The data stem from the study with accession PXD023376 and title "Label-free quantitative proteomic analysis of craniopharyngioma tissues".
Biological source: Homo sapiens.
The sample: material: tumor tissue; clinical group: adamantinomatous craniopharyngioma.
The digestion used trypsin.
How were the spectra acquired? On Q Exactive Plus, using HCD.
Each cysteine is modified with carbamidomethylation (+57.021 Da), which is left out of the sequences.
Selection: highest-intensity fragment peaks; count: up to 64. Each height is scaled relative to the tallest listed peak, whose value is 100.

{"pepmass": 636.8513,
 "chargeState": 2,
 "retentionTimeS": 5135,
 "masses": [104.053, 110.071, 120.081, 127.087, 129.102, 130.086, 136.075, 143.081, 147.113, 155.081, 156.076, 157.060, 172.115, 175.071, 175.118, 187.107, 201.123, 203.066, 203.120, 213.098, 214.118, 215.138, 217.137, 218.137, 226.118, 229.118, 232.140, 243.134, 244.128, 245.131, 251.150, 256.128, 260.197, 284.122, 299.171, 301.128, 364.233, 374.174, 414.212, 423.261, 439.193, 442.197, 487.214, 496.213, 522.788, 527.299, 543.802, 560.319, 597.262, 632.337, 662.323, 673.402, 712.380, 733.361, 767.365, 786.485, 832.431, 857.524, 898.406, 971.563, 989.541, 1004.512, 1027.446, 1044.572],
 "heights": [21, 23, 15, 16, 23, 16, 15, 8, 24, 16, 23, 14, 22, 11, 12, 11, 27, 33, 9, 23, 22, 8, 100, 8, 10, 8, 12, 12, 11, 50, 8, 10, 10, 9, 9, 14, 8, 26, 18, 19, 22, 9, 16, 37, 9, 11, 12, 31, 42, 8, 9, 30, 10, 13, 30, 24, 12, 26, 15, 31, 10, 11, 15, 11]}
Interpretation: SDVNAIIHYLK [almost certain]
Modifications: none | Elemental formula: C58H93N15O17 | Monoisotopic mass: 1271.6874 Da | Precursor mass error: +0.5 ppm | Intensity explained: 34% | Bonds covered: 9 of 10 | Precursor neutral mass: 1271.688 Da
Marked peaks: {"Imm-H": 110.071, "y(1)-H2O": 129.102, "y(1)-NH3": 130.086, "Imm-Y": 136.075, "y(1)": 147.113, "a(2)": 175.071, "b(2)": 203.066, "y(2)": 260.197, "b(3)-H2O": 284.122, "int(NAI)": 299.171, "int(IIH)": 364.233, "int(IHY)": 414.212, "y(3)": 423.261, "b(5)": 487.214, "int(IIHY)": 527.299, "y(4)": 560.319, "y(5)": 673.402, "y(6)": 786.485, "b(8)-H2O": 832.431, "y(7)": 857.524, "y(8)": 971.563}